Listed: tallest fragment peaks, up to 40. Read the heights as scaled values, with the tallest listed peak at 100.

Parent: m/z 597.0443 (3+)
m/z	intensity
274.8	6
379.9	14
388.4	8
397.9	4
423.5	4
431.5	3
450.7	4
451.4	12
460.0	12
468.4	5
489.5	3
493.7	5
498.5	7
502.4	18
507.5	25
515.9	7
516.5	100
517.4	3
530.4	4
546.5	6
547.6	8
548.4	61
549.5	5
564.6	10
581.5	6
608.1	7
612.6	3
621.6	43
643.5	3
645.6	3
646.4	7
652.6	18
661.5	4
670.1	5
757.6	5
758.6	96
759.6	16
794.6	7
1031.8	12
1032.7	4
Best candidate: EADGILK[+304.2071]PLPK[+304.2071], 0.99
Modifications: a TMTpro tag on K7 and a TMTpro tag on K11
Formula: C70[13C]14H143N15[15N]4O22
Monoisotopic mass: 1788.1006 Da
Share of listed intensity explained: 75%
Cleavages seen: 4 of 10
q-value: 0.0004
Protein: Alanine--tRNA ligase, cytoplasmic (AARS1, P49588)
Position in protein: 225-235
Taxon: Homo sapiens
Fragment assignments: 274.8: y2^2 | 379.9: y4^2 | 451.4: y1 | 468.4: b5-H2O | 507.5: b7-H2O^2 | 516.5: b7^2 | 548.4: y2 | 549.5: y2 M+1 | 581.5: b6-H2O | 621.6: b9^2 | 652.6: y6^2 | 670.1: b10^2 | 758.6: y4 | 759.6: y4 M+1 | 1031.8: b7 | 1032.7: b7 M+1

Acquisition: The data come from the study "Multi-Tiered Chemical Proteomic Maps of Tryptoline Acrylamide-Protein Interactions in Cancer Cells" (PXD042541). organism=Homo sapiens. The study maps protein targets of stereochemically defined, alkyne-tagged tryptoline acrylamide electrophiles (stereoprobes) in human cancer cells. It combines protein-directed and cysteine-directed activity-based protein profiling of compound-treated cells. Each run appears to combine several compound treatments in one multiplexed sample. Conditions of this sample: strain: Ramos; material: cells. The digestion used trypsin. Fragmented by CID. The fragment scans are low resolution (about ±0.5 m/z).